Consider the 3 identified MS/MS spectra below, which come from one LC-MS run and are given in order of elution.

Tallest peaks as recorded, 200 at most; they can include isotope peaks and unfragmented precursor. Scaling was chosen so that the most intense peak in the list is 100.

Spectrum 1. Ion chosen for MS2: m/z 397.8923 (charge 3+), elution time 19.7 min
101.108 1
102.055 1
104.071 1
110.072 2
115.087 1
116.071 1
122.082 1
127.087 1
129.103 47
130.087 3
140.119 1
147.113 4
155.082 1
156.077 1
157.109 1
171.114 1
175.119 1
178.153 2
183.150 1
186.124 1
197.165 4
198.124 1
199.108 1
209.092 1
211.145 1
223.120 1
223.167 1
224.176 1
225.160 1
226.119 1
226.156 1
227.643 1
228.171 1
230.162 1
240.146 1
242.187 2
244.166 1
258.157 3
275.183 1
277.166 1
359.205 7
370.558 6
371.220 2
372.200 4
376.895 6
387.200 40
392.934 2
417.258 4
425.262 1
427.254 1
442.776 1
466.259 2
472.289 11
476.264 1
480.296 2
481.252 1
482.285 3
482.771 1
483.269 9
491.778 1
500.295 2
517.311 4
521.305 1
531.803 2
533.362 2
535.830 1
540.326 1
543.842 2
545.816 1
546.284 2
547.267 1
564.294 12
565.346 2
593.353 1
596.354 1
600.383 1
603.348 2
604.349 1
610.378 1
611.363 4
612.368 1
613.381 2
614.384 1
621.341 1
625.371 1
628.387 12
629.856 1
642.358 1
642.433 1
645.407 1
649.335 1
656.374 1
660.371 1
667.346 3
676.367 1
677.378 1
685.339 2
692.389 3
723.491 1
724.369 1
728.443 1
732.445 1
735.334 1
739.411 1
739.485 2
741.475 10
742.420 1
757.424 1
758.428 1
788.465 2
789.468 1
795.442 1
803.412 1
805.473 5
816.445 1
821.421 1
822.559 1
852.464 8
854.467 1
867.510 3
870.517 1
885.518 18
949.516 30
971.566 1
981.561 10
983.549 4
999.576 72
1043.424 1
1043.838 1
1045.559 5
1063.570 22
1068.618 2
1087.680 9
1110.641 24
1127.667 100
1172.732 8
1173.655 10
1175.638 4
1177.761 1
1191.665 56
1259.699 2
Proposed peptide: RTELKM(ox)RNK (99%)
Modifications: oxidation on M6 | Molecular formula: C48H90N18O15S | Calculated mass: 1190.6554 Da | Precursor error: -0.3 ppm | Cleavages seen: 7 of 8 | Taxon: Homo sapiens | Order not fixed by the main ion series: R1-T2
Fragment assignments: 101.108 = Imm-K, 102.055 = Imm-E, 129.103 = y1-H2O, 130.087 = y1-NH3, 147.113 = y1, 230.162 = a2, 240.146 = b2-H2O, 258.157 = b2, 359.205 = a3, 387.200 = b3, 417.258 = y3, 466.259 = b7++, 500.295 = y4-CH4SO, 546.284 = y4-H2O, 547.267 = y4-NH3, 564.294 = y4, 628.387 = y5-CH4SO, 692.389 = y5, 741.475 = y6-CH4SO, 805.473 = y6, 870.517 = y7-CH4SO, 971.566 = y8-CH4SO, 981.561 = b8-CH4SO, 1045.559 = b8, 1191.665 = p

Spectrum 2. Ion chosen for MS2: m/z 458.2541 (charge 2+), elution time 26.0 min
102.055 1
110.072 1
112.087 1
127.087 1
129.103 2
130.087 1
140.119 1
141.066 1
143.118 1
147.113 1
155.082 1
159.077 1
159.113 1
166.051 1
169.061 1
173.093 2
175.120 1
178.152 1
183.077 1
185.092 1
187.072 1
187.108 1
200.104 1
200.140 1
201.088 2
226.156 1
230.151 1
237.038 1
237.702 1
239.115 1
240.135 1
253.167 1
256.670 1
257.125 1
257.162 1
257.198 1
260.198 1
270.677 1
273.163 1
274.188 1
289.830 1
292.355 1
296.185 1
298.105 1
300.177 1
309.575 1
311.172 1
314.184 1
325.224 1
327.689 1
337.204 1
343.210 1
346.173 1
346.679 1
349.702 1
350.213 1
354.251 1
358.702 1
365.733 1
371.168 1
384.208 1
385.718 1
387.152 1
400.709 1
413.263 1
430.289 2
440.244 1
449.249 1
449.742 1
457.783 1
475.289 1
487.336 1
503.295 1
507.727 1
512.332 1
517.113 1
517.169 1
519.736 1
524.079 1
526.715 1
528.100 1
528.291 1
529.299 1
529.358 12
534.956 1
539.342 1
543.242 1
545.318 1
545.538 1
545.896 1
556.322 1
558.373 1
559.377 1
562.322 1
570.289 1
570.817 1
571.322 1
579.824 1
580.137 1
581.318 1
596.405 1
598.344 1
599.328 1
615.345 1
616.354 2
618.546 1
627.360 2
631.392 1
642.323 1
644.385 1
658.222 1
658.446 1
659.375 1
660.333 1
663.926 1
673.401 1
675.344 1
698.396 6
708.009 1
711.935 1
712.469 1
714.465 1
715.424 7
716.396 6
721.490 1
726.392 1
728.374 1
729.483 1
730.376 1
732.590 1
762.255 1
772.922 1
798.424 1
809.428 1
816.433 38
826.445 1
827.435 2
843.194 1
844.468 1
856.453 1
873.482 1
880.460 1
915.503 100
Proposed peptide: AEADVRRV (99%)
Modifications: none | Molecular formula: C37H66N14O13 | Calculated mass: 914.4934 Da | Precursor error: +0.3 ppm | Cleavages seen: 7 of 7 | Taxon: Homo sapiens | Order not fixed by the main ion series: none
Fragment assignments: 102.055 = Imm-E, 112.087 = Imm-R-NH3, 173.093 = a2, 183.077 = b2-H2O, 201.088 = b2, 256.670 = y4-NH3++, 257.162 = y2-NH3, 274.188 = y2, 314.184 = y5-NH3++, 349.702 = y6-NH3++, 387.152 = b4, 413.263 = y3-NH3, 430.289 = y3, 449.249 = p-H2O++, 449.742 = p-NH3++, 512.332 = y4-NH3, 529.358 = y4, 627.360 = y5-NH3, 642.323 = b6, 644.385 = y5, 698.396 = y6-NH3, 715.424 = y6, 798.424 = b7, 827.435 = y7-NH3, 844.468 = y7, 915.503 = p

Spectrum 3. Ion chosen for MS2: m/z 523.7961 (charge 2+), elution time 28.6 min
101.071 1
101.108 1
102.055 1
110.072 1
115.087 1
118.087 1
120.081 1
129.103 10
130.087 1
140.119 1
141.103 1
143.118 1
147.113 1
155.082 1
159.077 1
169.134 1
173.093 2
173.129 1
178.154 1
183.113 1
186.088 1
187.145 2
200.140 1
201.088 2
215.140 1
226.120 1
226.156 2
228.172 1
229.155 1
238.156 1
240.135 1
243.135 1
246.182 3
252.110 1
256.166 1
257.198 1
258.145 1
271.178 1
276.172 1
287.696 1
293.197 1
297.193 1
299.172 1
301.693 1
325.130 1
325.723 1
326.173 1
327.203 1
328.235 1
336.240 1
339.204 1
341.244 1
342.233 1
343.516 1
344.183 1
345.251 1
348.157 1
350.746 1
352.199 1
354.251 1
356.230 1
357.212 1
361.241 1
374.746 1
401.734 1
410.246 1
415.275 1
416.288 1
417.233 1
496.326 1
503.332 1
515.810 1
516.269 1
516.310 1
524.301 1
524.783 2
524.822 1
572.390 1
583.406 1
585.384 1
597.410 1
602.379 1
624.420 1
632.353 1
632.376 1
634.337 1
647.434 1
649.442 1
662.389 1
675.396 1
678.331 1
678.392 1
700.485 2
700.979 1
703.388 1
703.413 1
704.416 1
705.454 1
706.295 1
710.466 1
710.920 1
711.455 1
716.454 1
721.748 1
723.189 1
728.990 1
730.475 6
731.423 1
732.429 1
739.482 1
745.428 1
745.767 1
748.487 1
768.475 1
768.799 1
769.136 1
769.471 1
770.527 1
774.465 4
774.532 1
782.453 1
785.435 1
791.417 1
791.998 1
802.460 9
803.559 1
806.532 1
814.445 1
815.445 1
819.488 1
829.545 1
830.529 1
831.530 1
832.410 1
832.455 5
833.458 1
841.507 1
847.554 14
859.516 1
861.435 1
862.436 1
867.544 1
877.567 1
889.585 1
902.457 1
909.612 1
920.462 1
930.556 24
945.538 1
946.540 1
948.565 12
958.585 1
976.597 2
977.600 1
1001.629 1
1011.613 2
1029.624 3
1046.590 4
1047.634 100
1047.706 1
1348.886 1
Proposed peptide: TLEAETRVK (90%)
Modifications: none | Molecular formula: C44H79N13O16 | Calculated mass: 1045.5768 Da | Precursor error: +0.8 ppm | Cleavages seen: 7 of 8 | Taxon: Homo sapiens | Order not fixed by the main ion series: T6-R7
Fragment assignments: 101.108 = Imm-K, 102.055 = Imm-E, 129.103 = y1-H2O, 130.087 = y1-NH3, 147.113 = y1, 187.145 = a2, 215.140 = b2, 228.172 = y2-H2O, 229.155 = y2-NH3, 246.182 = y2, 326.173 = b3-H2O, 344.183 = b3, 503.332 = y4, 632.376 = y5, 703.413 = y6, 704.416 = y6 M+1, 814.445 = y7-H2O, 815.445 = y7-H2O M+1, 832.455 = y7, 833.458 = y7 M+1, 945.538 = y8, 946.540 = y8 M+1, 1046.590 = p
Probably mixed in: AEFKRAVKV/2 at m/z 524.32, with 118.087 = y1, 201.088 = b2, 345.251 = y3, 348.157 = b3, 416.288 = y4, 572.390 = y5, 632.353 = b5, 700.485 = y6, 703.388 = b6, 802.460 = b7, 847.554 = y7, 930.556 = b8, 976.597 = y8

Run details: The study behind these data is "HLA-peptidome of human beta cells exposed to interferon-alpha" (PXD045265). The sample originates from Homo sapiens. HLA-I immunoprecipitation with W6/32 antibody, peptides eluted in 10% acetic acid, fractionated by RP-HPLC (odd/even pools), analysed on Ultimate 3000 RSLCnano with Fusion Lumos, C18 column, DDA, label-free. Experimental condition: strain: ECN90 beta-cell line; material: pancreatic beta cells; treatment: interferon-alpha; fraction: odd HPLC fractions pool. These are peptides measured without any protease digest.